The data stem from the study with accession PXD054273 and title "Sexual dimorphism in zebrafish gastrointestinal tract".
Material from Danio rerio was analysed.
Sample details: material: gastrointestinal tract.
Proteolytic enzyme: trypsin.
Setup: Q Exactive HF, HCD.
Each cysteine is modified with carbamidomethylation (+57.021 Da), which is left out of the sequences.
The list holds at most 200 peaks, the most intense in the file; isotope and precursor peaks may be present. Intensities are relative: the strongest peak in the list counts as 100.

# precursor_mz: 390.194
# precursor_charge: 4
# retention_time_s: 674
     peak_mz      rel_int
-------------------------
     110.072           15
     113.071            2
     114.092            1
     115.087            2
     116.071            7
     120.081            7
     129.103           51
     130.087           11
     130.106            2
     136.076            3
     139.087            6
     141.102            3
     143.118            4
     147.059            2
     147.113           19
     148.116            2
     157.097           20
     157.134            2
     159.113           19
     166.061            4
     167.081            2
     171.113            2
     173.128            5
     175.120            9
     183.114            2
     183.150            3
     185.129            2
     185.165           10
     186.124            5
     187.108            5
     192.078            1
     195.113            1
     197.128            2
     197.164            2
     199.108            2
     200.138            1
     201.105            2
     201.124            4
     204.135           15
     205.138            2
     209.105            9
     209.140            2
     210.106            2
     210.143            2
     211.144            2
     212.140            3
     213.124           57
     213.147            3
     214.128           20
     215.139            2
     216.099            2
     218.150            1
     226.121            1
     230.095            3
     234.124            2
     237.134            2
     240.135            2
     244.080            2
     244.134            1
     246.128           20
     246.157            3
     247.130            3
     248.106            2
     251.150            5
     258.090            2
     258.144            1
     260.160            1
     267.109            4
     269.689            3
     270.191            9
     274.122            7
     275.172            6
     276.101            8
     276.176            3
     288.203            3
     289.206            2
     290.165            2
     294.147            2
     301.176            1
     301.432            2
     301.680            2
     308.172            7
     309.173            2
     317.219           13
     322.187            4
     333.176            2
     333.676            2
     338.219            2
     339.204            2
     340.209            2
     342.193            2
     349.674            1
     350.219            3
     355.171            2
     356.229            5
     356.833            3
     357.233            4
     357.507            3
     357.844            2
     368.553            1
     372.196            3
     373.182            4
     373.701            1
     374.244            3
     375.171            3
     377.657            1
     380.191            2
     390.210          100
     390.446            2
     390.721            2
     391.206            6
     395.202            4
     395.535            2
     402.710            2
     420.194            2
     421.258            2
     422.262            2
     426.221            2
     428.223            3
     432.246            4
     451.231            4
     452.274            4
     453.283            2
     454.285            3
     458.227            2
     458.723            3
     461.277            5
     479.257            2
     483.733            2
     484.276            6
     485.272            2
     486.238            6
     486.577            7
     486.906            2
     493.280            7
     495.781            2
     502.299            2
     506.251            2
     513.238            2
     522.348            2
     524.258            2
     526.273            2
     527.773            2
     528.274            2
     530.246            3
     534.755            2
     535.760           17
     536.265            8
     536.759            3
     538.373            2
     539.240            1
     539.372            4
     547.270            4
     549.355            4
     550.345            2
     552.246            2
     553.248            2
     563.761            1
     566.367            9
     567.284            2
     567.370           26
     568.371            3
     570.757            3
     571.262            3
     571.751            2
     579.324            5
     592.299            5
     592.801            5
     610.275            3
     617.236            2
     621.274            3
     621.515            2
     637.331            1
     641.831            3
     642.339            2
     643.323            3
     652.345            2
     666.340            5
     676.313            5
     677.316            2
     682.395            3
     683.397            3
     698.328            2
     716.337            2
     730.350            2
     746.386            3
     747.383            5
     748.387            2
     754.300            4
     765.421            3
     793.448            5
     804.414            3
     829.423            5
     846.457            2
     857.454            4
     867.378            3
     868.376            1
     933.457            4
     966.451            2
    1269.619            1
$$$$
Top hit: (carb)-TMVIHEKEDDLGK
Probability: 85%
Alternative assignments: anything else 15%
Chemical formula: C65H108N18O24S | Share of listed intensity explained: 28% | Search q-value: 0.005 | Protein: Superoxide dismutase [Cu-Zn] (sod1, O73872) | Organism: Danio rerio | Measured neutral mass: 1556.747 Da
Marked peaks: 147.11 [y1] | 204.14 [y2] | 317.22 [y3] | 159.11 [y3^2] | 432.25 [y4] | 547.27 [y5] | 676.31 [y6] | 804.41 [y7] | 402.71 [y7^2] | 933.46 [y8] | 535.76 [y9^2] | 357.51 [y9^3] | 592.30 [y10^2] | 395.20 [y10^3] | 641.83 [y11^2] | 428.22 [y11^3] | 276.10 [b2] | 375.17 [b3] | 506.25 [b8^2] | 563.76 [b9^2] | 621.27 [b10^2] | 129.10 [y1-H2O] | 130.09 [y1-NH3] | 186.12 [y2-H2O] | 187.11 [y2-NH3] | 530.25 [y5-NH3] | 458.23 [y8-H2O^2] | 458.72 [y8-NH3^2] | 258.09 [b2-H2O] | 248.11 [a2] | 350.22 [VIH internal] | 380.19 [IHE internal] | 110.07 [imm(H)] | 130.11 [y1-H2O 13C] | 148.12 [y1 13C] | 205.14 [y2 13C] | 357.84 [y9^3 13C] | 395.54 [y10^3 13C] | 536.27 [y9^2 13C] | 592.80 [y10^2 13C] | 677.32 [y6 13C]